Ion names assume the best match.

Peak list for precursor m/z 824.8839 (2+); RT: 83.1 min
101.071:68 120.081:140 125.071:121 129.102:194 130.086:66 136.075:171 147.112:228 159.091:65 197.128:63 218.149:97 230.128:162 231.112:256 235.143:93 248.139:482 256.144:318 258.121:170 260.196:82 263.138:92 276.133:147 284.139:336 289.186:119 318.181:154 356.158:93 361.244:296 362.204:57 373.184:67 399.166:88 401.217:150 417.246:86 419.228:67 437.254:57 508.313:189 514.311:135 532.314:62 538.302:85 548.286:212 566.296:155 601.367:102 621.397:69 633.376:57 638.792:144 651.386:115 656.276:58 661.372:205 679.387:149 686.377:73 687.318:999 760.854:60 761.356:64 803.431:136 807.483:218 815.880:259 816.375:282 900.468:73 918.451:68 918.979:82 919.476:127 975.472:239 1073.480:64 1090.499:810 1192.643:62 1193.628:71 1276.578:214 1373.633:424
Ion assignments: y13++ at 687.318, y11 at 1090.499, a2 at 248.139, y13 at 1373.633, internal PW at 284.139, internal PW-CO at 256.144, parent-NH3++ at 816.375, parent-H2O++ at 815.880, y10 at 975.472, y1 at 147.112, y12 at 1276.578, y1-H2O at 129.102, b2-H2O at 258.121, b2 at 276.133, y12++ at 638.792, immonium F at 120.081, y8 at 803.431, y3 at 289.186, y6 at 601.367, y2 at 218.149, b3-NH3 at 356.158, internal PWN[Deamidated] at 399.166, y4 at 417.246, y9 at 918.451, a1 at 101.071, b3 at 373.184, y1-NH3 at 130.086, immonium W at 159.091, y14++ iso1 at 761.356, y11-NH3 at 1073.480, y14++ at 760.854, b5-H2O at 656.276
Proposed sequence: QFPWN[Deamidated]GDSDALQAAK
ID confidence: secure
Other contenders: none close
Modified residues: deamidation on N5; Monoisotopic mass: 1647.7529 Da; Mass error: +0.2 ppm; Bonds covered: 12 of 14; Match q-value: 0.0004; Protein match: Xylose isomerase (xylA, A0A139KN72); Taxon: Bacteroides intestinalis; Observed mass: 1647.753 Da; Residues the ladder does not order: S8-D9, A10-L11

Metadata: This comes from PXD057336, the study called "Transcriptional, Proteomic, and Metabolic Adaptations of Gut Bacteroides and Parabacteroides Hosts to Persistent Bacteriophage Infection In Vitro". The digest was prepared with trypsin. Spectra were acquired by HCD fragmentation; the instrument was Orbitrap Exploris 480.